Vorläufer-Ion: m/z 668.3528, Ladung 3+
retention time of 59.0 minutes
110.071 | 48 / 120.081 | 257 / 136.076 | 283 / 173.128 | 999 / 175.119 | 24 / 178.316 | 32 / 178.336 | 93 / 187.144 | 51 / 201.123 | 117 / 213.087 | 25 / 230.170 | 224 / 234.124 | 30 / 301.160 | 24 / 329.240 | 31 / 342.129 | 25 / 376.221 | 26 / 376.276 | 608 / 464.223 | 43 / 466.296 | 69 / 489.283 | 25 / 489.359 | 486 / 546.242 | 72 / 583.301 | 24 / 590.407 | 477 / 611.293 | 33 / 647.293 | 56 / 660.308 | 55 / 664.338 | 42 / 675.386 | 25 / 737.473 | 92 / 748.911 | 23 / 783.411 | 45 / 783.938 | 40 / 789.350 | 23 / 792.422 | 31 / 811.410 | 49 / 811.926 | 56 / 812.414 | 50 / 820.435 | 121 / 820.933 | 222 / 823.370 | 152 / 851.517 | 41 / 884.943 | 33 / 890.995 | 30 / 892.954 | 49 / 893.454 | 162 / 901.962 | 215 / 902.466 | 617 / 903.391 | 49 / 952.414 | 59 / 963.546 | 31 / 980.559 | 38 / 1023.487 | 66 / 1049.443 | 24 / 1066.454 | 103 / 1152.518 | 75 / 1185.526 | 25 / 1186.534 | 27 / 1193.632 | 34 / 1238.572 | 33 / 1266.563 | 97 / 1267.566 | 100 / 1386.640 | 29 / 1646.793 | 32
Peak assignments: 376.276 [y1], 489.359 [y2], 590.407 [y3], 737.473 [y4], 851.517 [y5], 980.559 [y6], 820.435 [y12++], 901.962 [y13++], 201.123 [b2], 664.338 [b6], 811.410 [b7], 1023.487 [b9], 1152.518 [b10], 1266.563 [b11], 963.546 [y6-NH3], 783.411 [y11-NH3++], 811.926 [y12-NH3++], 892.954 [y13-H2O++], 893.454 [y13-NH3++], 173.128 [a2], 1238.572 [a11], 213.087 [internal PD], 301.160 [internal GSR], 342.129 [internal PDE], 464.223 [internal YGSR], 120.081 [imm. F], 136.076 [imm. Y], 230.170 [intact tag], 812.414 [b7 iso1], 820.933 [y12++ iso1], 1267.566 [b11 iso1]
Putative peptide: SIYGSRFPDENFTLK[+229.1629]
Certainty: 99%
Chemical formula: C89[13C]4H140N21[15N]O27 | Calculated mass: 2002.0363 Da | Error: +0.1 ppm | Explained intensity: 72% | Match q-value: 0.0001 | Protein match: Peptidyl-prolyl cis-trans isomerase F, mitochondrial (PPIF, P30405) | Species: Homo sapiens | Measured neutral mass: 2002.037 Da | Order taken from the database: S1-I2, G4-R6, P8-D9

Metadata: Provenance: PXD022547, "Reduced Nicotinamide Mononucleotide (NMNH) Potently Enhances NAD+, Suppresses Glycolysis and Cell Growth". The analysed material came from Homo sapiens. Experimental condition: material: cultured cells. Digestion enzyme: trypsin. Recorded with HCD fragmentation (instrument: Orbitrap Fusion Lumos).